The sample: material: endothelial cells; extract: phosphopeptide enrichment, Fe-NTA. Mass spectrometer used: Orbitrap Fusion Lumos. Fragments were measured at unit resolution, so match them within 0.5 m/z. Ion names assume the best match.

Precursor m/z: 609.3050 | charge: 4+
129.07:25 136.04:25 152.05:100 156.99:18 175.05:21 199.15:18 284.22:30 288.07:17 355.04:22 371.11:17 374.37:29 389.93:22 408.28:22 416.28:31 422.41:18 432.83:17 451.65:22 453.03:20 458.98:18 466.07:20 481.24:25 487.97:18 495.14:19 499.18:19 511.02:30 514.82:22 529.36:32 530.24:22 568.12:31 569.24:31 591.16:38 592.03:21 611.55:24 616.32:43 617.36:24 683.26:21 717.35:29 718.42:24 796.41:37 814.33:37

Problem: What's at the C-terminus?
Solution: Arginine (R).

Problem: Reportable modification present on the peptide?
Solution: Yes: phosphorylation on S3.

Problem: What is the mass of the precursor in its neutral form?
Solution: Mass (neutral) 2433.191 Da, computed as (m/z − 1.00728) × 4.

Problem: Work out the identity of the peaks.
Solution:
- y1, 175.05
- y2, 288.07
- y3, 416.28
- y4, 529.36
- y5, 616.32
- y6, 717.35
- y7, 814.33
- y1-H2O, 156.99
- b5-H3PO4, 568.12
- a1 or b2^2, 129.07
- b7-H3PO4 or y7-H2O, 796.41

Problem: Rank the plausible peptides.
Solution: RVS[+79.9663]QDLDVEKPDASPTSLQLR
Match probability: 0.95

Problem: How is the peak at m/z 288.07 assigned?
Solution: m/z 288.07 is labelled y2, which refers to the last 2 residues (LR), charge 1+.